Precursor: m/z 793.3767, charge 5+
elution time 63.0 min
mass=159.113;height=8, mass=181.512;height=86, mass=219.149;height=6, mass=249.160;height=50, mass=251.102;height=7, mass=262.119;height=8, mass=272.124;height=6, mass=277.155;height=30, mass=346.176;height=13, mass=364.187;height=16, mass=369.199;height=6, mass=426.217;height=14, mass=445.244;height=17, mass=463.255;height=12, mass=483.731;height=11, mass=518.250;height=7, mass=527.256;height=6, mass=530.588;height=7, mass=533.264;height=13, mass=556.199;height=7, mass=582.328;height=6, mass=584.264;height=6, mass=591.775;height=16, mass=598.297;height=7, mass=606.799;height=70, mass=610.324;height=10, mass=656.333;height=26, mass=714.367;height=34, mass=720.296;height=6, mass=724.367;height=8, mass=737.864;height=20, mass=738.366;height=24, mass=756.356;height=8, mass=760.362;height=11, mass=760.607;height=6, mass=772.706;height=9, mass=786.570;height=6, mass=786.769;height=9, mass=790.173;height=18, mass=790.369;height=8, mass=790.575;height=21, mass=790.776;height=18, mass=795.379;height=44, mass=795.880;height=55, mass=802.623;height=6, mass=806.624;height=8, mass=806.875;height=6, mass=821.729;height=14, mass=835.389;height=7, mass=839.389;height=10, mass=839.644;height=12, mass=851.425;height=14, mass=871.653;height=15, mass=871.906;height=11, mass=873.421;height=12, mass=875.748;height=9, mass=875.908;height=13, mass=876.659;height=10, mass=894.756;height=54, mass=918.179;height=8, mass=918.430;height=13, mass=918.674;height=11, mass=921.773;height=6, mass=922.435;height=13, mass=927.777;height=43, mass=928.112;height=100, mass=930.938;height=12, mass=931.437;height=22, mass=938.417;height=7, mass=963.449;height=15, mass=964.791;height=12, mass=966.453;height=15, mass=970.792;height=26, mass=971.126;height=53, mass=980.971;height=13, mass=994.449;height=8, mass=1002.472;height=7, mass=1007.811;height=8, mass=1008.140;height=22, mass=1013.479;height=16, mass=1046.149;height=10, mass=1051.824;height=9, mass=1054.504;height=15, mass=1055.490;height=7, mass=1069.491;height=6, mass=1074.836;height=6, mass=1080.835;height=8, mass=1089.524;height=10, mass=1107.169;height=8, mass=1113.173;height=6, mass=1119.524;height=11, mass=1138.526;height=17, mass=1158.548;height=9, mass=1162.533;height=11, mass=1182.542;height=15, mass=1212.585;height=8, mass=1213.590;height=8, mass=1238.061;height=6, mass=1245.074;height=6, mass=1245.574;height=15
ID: IYSVFNSNQEVGYFHAFVDGVDYVFVDHPTFHGR 0.99
PTMs: none | Mass error: -0.4 ppm | Backbone bonds with an ion: 23 of 33 | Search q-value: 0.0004 | Neutral mass: 3961.847 Da | Residues the ladder does not order: I1-Y2, S7-N8, Y13-H15, A16-F17, G20-V21, P29-F31, H32-R34
Peaks accounted for: 249.160 [a2], 251.102 [internal YS], 262.119 [internal FN], 272.124 [internal VDG], 277.155 [b2], 346.176 [b3-H2O], 364.187 [b3], 369.199 [y3], 426.217 [y7²⁺], 445.244 [b4-H2O], 463.255 [b4], 483.731 [y8²⁺], 530.588 [y13³⁺], 533.264 [y9²⁺], 582.328 [a5], 606.799 [y10²⁺], 610.324 [b5], 656.333 [y11²⁺], 714.367 [y6], 724.367 [b6], 737.864 [y12²⁺], 738.366 [y12²⁺ isotope], 795.379 [y13²⁺], 795.880 [y13²⁺ isotope], 851.425 [y7], 873.421 [y15²⁺], 875.748 [y22³⁺], 894.756 [y23³⁺], 927.777 [y24³⁺], 928.112 [y24³⁺ isotope], 930.938 [y16²⁺], 931.437 [y16²⁺ isotope], 966.453 [y8], 970.792 [y25³⁺], 971.126 [y25³⁺ isotope], 1002.472 [b17²⁺], 1013.479 [y26³⁺], 1089.524 [y19²⁺], 1182.542 [b10], 1212.585 [y10], 1213.590 [y10 isotope], 1245.074 [b22²⁺], 1245.574 [b22²⁺ isotope]

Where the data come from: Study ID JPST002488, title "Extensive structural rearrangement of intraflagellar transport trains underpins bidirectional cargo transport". This sample is of Chlamydomonas reinhardtii origin. Deciliated cilia cross-linked in situ with 1 mM DSSO, acetone precipitated, reduced, alkylated, digested with trypsin/LysC, C18 desalted, fractionated by Superdex 30 size exclusion chromatography; Orbitrap Eclipse LC-MS with FAIMS at several compensation voltages. Conditions of this sample: strain: CC-4422 (dhc1b-3, mt+); genotype: dhc1b-3 temperature-sensitive dynein-2 heavy chain mutant; material: cilia; treatment: 34 °C for 10 hours, in situ DSSO cross-linking; medium: Tris-acetate-phosphate (TAP); extract: DSSO cross-linked peptides, size exclusion chromatography fraction; fraction: SEC A4. Digest: trypsin. Instrument used: Orbitrap Eclipse.